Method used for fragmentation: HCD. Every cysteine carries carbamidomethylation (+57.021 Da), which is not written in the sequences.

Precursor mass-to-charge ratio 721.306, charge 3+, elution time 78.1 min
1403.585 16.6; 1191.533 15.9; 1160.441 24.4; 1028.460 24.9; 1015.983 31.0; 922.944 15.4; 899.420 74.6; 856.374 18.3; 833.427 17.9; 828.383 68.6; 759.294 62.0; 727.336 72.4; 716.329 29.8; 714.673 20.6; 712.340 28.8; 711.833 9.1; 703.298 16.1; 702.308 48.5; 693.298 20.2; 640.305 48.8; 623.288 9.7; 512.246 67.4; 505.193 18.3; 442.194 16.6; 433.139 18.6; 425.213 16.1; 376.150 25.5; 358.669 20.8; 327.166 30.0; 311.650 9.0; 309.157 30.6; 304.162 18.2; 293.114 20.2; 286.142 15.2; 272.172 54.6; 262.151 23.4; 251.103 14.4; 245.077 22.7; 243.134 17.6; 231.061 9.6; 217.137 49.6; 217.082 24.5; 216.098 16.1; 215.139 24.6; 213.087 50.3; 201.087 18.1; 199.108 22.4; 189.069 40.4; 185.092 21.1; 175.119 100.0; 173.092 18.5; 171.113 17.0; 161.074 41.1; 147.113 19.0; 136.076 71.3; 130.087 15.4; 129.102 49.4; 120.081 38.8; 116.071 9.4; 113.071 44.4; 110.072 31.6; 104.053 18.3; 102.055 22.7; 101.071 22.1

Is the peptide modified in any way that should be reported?
None.

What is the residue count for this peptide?
It contains 19 residues.

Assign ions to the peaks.
175.12 y1, 262.15 y2, 425.21 y3, 512.25 y4, 640.31 y5, 727.34 y6, 828.38 y7, 899.42 y8, 1028.46 y9, 1191.53 y10, 702.31 y12(2+), 189.07 b2, 433.14 b4, 759.29 b7, 311.65 y5-H2O(2+), 693.30 y12-H2O(2+), 856.37 y15-H2O(2+), 161.07 a2, 171.11 internal PT-CO, 173.09 internal AT, 185.09 internal DP-CO, 199.11 internal PT, 201.09 internal EA, 213.09 internal DP, 216.10 internal SQ, 217.08 internal ED-CO, 245.08 internal ED, 251.10 internal SY, 293.11 internal YE, 309.16 internal PTQ-H2O, 327.17 internal PTQ, 376.15 internal PDY, 442.19 internal DPTQ, 505.19 internal PDYE, 101.07 Q immonium, 102.06 E immonium, 104.05 M immonium, 136.08 Y immonium

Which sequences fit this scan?
GMEDPTQPDYEATSQSYSR
Est. probability: 0.99

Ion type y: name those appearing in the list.
y1, y2, y3, y4, y5, y6, y7, y8, y9, y10 and y12.

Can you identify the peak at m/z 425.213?
The peak at m/z 425.213 belongs to y3, i.e. the last 3 residues (YSR), charge 1+.

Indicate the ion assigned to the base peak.
m/z 175.119 is labelled y1, which refers to the last residue (R), charge 1+.